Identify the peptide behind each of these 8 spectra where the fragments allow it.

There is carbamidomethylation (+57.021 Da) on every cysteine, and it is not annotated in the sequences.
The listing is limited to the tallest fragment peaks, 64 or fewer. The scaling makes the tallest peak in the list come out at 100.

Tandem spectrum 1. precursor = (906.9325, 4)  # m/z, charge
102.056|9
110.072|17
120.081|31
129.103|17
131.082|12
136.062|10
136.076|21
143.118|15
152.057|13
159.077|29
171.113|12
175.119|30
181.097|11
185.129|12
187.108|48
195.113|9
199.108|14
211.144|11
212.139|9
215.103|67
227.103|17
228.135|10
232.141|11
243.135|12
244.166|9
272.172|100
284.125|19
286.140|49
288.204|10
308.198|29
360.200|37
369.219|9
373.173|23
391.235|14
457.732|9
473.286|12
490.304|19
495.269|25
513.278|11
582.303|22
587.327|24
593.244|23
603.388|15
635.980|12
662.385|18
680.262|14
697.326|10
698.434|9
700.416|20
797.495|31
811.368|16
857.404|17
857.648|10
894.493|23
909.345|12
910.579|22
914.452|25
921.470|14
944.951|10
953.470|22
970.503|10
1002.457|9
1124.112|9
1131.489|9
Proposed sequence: no reliable match
Measured neutral mass: 3623.701 Da

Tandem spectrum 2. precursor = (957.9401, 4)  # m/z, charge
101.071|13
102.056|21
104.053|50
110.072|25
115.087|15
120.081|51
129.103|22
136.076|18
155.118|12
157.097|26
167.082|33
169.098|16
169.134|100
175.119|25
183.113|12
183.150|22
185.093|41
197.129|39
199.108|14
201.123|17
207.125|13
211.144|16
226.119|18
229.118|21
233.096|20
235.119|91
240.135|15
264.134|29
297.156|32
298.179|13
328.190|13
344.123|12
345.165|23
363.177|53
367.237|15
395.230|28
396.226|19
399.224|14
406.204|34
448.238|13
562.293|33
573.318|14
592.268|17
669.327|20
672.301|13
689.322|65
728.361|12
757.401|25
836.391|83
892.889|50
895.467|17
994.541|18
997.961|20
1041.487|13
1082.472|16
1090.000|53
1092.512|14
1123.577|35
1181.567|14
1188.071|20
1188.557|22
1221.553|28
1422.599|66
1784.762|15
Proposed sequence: S[Phospho]LNVVRDEVEMTPVPSPLPHQPNEMDFPGEGSSR at M+1
Confidence: 99%
Bonds covered: 12 of 33
Measured neutral mass: 3827.731 Da (M+1 peak)
Interpreted peaks: 101.071 [Q immonium] | 102.056 [E immonium] | 104.053 [M immonium] | 110.072 [H immonium] | 120.081 [F immonium] | 157.097 [int PS-CO] | 167.082 [int PS-H2O] | 169.134 [int PV-CO] | 175.119 [y1+] | 183.113 [b2-H3PO4+] | 183.150 [int PL-CO] | 185.093 [int PS] | 197.129 [int PV] | 199.108 [int TP] | 201.123 [int EV-CO] | 207.125 [int PH-CO] | 211.144 [int PL] | 226.119 [int QP] | 229.118 [int EV] | 233.096 [int MT] | 235.119 [int PH] | 297.156 [b3-H3PO4+] | 298.179 [int TPV] | 345.165 [y7++] | 363.177 [int PHQ] | 395.230 [int TPVP] | 396.226 [b4-H3PO4+] | 406.204 [y4+] | 448.238 [b8-H3PO4++] | 562.293 [b10-H3PO4++] | 573.318 [int PLPHQ] | 592.268 [y6+] | 672.301 [y7-NH3+] | 689.322 [y7+] | 836.391 [y8+] | 892.889 [y16++] | 895.467 [b8-H3PO4+] | 994.541 [b9-H3PO4+] | 997.961 [y18++] | 1090.000 [y20++] | 1092.512 [b9+] | 1123.577 [b10-H3PO4+] | 1188.071 [y22++] | 1188.557 [y22++ isotope] | 1221.553 [b10+] | 1422.599 [y13+] | 1784.762 [y16+]

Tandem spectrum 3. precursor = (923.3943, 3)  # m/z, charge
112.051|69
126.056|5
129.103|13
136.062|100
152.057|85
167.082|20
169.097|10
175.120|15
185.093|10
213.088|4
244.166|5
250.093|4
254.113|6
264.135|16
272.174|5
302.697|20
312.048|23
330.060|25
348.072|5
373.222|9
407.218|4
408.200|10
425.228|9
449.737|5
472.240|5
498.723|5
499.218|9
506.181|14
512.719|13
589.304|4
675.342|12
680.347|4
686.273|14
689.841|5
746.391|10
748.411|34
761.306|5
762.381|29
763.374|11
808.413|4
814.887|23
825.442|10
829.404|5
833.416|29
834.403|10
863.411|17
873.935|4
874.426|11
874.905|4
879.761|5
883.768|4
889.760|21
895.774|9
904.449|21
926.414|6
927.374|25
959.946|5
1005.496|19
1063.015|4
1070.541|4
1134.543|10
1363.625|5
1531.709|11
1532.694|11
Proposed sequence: none found
Measured neutral mass: 2767.161 Da

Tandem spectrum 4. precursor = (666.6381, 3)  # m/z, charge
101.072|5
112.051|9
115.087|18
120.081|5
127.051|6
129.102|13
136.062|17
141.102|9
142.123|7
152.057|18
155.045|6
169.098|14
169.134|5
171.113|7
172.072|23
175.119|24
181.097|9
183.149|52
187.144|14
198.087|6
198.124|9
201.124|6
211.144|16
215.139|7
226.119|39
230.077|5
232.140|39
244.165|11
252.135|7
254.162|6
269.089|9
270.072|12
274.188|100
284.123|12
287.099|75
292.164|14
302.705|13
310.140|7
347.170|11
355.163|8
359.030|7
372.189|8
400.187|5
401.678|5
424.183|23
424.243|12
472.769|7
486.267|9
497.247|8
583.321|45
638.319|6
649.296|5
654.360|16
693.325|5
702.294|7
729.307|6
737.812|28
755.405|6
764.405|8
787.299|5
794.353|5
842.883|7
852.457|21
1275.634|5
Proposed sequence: GNDLPQPADGT[Phospho]PTAPPDVR
Confidence: 99%
Bonds covered: 10 of 18
Measured neutral mass: 1996.892 Da
Interpreted peaks: 101.072 [Q immonium] | 141.102 [int PA-CO] | 155.045 [b2-NH3+] | 169.098 [int PA] | 172.072 [b2+] | 175.119 [y1+] | 183.149 [int LP-CO] | 198.124 [int PQ-CO] | 211.144 [int LP] | 226.119 [int PQ] | 230.077 [int ND] | 269.089 [b3-H2O+] | 270.072 [b3-NH3+] | 274.188 [y2+] | 284.123 [int PAD] | 287.099 [b3+] | 292.164 [y5++] | 310.140 [int PPD] | 372.189 [y3-NH3+] | 400.187 [b4+] | 486.267 [y4+] | 583.321 [y5+] | 638.319 [y13-H3PO4++] | 654.360 [y6+] | 755.405 [y7+] | 852.457 [y8+] | 1275.634 [y13-H3PO4+]

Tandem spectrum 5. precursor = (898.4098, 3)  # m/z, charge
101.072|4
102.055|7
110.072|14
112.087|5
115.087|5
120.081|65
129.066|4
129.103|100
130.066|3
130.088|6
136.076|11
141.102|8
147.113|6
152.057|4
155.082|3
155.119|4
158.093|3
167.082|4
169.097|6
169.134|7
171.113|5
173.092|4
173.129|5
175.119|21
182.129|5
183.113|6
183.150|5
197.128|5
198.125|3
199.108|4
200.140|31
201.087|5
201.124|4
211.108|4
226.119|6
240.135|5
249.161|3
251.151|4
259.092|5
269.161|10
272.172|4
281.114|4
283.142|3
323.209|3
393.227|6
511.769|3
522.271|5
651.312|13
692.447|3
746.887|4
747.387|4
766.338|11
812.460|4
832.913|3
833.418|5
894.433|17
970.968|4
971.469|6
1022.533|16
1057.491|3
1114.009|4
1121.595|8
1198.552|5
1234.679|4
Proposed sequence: AKS[Phospho]VNGDFEGDEELVKKDEEFAR at M+1
Confidence: 95%
Bonds covered: 14 of 22
Measured neutral mass: 2692.208 Da (M+1 peak)
Interpreted peaks: 102.055 [E immonium] | 112.087 [R-NH3 immonium] | 120.081 [F immonium] | 158.093 [y1-NH3+] | 175.119 [y1+] | 182.129 [b2-H2O+] | 183.113 [b2-NH3+] | 200.140 [b2+] | 259.092 [int EE] | 269.161 [b3-H3PO4+] | 393.227 [y3+] | 511.769 [y8++] | 522.271 [y4+] | 651.312 [y5+] | 746.887 [y12++] | 747.387 [y12++ isotope] | 766.338 [y6+] | 832.913 [y14++] | 833.418 [y14++ isotope] | 894.433 [y7+] | 970.968 [y16++] | 971.469 [y16++ isotope] | 1022.533 [y8+] | 1114.009 [y19++] | 1121.595 [y9+] | 1234.679 [y10+]

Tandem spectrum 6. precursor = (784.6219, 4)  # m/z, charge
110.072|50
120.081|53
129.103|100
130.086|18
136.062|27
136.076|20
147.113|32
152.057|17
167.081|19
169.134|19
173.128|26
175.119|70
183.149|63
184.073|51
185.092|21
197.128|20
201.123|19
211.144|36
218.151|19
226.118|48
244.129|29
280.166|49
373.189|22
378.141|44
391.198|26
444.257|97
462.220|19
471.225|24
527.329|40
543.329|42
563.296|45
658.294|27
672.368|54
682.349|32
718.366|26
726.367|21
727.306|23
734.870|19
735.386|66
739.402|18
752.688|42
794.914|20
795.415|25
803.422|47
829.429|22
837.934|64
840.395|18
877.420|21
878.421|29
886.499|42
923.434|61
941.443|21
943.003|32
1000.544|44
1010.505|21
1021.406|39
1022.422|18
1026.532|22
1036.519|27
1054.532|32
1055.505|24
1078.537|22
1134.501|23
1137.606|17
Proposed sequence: unknown
Measured neutral mass: 3134.458 Da

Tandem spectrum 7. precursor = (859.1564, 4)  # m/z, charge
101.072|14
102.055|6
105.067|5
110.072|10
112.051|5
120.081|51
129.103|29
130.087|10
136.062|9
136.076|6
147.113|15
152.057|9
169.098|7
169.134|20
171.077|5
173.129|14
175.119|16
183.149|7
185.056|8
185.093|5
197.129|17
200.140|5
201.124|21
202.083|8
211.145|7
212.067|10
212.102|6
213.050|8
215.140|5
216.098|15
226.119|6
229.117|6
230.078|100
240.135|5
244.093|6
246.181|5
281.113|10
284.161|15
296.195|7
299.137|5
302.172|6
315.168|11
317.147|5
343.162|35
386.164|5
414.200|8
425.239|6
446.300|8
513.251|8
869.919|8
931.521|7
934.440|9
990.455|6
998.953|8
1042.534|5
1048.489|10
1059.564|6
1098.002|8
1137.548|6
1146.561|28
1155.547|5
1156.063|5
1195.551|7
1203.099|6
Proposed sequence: no confident match
Measured neutral mass: 3432.596 Da

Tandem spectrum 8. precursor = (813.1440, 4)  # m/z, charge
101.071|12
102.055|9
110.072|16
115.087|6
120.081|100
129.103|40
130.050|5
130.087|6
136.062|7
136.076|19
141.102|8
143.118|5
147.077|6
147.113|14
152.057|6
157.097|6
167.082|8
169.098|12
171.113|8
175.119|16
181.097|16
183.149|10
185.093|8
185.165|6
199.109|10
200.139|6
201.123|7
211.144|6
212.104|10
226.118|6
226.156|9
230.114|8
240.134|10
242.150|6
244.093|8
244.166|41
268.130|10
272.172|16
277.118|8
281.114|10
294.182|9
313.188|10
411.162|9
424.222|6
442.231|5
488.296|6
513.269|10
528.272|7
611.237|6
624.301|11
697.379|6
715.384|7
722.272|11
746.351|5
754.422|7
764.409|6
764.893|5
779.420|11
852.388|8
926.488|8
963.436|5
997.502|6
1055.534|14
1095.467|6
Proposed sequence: no peptide assigned
Measured neutral mass: 3248.547 Da

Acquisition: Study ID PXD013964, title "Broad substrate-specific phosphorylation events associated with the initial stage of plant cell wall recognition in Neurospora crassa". Sample organism: Neurospora crassa. The instrument was Q Exactive.